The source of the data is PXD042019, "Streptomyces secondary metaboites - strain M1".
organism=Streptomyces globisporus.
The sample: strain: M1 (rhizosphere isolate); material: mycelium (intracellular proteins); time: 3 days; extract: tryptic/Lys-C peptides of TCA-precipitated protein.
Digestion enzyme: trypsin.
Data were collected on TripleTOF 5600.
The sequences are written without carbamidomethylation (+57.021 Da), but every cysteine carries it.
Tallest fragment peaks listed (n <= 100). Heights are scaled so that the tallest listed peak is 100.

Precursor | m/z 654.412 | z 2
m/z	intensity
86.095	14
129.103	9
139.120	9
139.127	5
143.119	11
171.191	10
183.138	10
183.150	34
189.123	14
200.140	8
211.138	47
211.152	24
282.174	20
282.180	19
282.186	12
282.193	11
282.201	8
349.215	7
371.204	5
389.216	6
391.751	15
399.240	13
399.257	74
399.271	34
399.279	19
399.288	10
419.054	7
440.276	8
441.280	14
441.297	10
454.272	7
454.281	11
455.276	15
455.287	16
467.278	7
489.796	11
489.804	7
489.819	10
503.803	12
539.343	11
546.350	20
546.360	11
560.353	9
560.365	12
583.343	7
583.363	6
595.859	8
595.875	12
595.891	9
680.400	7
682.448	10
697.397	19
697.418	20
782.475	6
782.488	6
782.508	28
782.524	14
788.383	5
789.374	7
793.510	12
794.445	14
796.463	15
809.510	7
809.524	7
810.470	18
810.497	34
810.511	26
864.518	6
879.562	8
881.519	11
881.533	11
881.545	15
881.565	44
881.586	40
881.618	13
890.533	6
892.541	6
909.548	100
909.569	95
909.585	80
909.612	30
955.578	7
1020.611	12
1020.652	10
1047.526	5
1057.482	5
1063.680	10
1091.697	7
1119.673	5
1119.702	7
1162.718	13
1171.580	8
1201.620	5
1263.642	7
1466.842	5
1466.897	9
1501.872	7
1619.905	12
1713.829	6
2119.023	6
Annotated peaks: nothing assigned
Likeliest peptide: no reliable match
Precursor neutral mass: 1306.809 Da